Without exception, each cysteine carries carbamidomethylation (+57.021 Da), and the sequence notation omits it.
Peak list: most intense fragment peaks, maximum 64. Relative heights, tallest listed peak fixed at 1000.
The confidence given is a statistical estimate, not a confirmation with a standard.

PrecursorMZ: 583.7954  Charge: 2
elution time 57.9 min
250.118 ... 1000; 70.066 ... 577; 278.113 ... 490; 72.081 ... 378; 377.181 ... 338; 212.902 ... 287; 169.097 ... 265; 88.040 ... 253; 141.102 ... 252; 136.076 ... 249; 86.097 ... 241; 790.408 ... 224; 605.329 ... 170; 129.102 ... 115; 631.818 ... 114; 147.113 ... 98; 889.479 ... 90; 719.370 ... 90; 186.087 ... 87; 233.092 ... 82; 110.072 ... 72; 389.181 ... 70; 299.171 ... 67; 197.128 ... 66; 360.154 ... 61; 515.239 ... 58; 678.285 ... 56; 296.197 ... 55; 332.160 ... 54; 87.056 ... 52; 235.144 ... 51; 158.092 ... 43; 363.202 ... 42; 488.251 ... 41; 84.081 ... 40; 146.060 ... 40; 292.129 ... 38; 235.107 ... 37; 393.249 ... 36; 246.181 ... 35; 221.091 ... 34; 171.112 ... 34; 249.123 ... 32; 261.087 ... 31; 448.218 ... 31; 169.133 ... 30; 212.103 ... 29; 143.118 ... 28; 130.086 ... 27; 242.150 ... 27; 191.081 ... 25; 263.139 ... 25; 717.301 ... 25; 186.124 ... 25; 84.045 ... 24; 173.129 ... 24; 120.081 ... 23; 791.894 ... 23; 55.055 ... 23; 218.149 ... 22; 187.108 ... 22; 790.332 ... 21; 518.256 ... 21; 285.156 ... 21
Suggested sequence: NYVANPDFVK, 99%
Formula: C54H79N13O16; Explained intensity: 67%; Backbone bonds with an ion: 7 of 9; Organism: Cryptococcus neoformans
Fragment annotation: imm P (70.066); imm V (72.081); imm K-NH3 (84.081); a1 (87.056); imm D (88.040); imm F (120.081); y1-H2O (129.102); y1-NH3 (130.086); imm Y (136.076); int. VA-CO (143.118); y1 (147.113); int. AN-CO (158.092); int. VA (171.112); int. AN (186.087); int. NP (212.103); int. YV-CO (235.144); y2 (246.181); a2 (250.118); b2-NH3 (261.087); int. YV (263.139); b2 (278.113); int. VAN (285.156); b3-NH3 (360.154); b3 (377.181); y3 (393.249); b4 (448.218); y9-NH3^2 (518.256); y5 (605.329); y6 (719.370); y7 (790.408); y8 (889.479)

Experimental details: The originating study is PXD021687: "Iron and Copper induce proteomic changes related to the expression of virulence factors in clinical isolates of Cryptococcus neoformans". Derived from Cryptococcus neoformans VNI. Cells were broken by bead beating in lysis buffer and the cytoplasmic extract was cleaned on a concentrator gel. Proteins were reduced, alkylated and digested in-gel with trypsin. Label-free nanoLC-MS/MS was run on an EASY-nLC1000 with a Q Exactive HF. Conditions of this sample: strain: clinical isolate 2807 (VNI); material: cytoplasmic protein extract of yeast cells; medium: minimal medium. For digestion, trypsin was used. Data were collected on Q Exactive HF.